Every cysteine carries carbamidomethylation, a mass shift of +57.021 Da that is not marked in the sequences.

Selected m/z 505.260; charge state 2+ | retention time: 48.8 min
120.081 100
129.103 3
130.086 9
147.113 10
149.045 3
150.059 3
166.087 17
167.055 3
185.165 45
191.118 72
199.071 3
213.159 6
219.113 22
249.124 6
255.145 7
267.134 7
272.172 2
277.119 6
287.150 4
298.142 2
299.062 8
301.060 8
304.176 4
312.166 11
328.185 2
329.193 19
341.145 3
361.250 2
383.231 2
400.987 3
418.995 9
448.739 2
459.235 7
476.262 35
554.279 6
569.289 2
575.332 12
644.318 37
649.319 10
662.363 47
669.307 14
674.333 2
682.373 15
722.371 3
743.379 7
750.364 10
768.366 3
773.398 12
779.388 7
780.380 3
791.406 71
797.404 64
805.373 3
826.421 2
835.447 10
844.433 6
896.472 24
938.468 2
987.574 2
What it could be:
1) AFESVFGPR 0.99
Modified residues: none; Calculated monoisotopic mass: 1008.5029 Da; Intensity explained: 52%; Cleavages seen: 7 of 8; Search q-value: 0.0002; Neutral mass: 1008.505 Da; Residues whose order the peaks leave open: P8-R9
Labelled peaks: imm F at 120.081, a(2) at 191.118, b(2) at 219.113, internal FE-CO at 249.124, y(2)-NH3 at 255.145, y(2) at 272.172, internal FE at 277.119, y(3)-NH3 at 312.166, y(3) at 329.193, y(4)-NH3 at 459.235, y(4) at 476.262, y(5) at 575.332, y(6) at 662.363, y(7)-H2O at 773.398, y(7) at 791.406, y(8) at 938.468

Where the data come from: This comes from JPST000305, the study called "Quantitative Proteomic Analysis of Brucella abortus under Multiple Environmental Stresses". The biological material was derived from Brucella abortus. Sample conditions: strain: 104-M; material: cells. Peptides were produced with trypsin as the protease. Spectra were acquired on Q Exactive.